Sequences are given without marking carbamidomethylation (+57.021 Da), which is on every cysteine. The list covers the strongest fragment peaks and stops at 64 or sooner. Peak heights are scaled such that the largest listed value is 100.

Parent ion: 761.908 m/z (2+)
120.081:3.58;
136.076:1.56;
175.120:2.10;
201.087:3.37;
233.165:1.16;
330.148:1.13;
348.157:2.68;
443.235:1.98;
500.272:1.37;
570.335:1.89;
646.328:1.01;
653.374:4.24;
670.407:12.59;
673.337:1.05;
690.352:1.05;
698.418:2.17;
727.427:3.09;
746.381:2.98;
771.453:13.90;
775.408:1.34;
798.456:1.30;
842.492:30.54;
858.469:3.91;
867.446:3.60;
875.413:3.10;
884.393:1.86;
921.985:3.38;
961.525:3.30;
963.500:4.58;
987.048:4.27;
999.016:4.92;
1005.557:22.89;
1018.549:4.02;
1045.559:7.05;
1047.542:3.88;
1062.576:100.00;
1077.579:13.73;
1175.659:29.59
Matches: {"EAFLGYATPLWVR": 0.99}
Bond coverage: 8 of 12; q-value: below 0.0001; Protein match: Family A protein (TGRH88_065700, A0A7J6JXZ2); Protein's organism: Toxoplasma gondii; Neutral mass: 1521.801 Da; Order not shown by the fragments: E1-A2, P9-V12
Assigned peaks: 1062.576 y9; 842.492 y7; 1175.659 y10; 1005.557 y8; 771.453 y6; 670.407 y5; 1045.559 y9-NH3; 653.374 y5-NH3; 120.081 imm. F; 201.087 b2; 348.157 b3; 175.120 y1; 443.235 b4-H2O; 136.076 imm. Y; 330.148 b3-H2O

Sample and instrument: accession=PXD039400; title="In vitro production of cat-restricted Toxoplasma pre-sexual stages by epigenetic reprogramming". The study covers Homo sapiens and Toxoplasma gondii RH. Conditions of this sample: strain: RH AP2XII-1 mAID / AP2XI-2 mAID; material: infected human foreskin fibroblast cells; genotype: AP2XII-1 and AP2XI-2 conditional double knockdown (auxin-inducible degron); treatment: indole-3-acetic acid (AP2 depletion); time: 48 h; medium: DMEM with 10% fetal bovine serum. Cleaved with trypsin. Acquired on Q Exactive HF.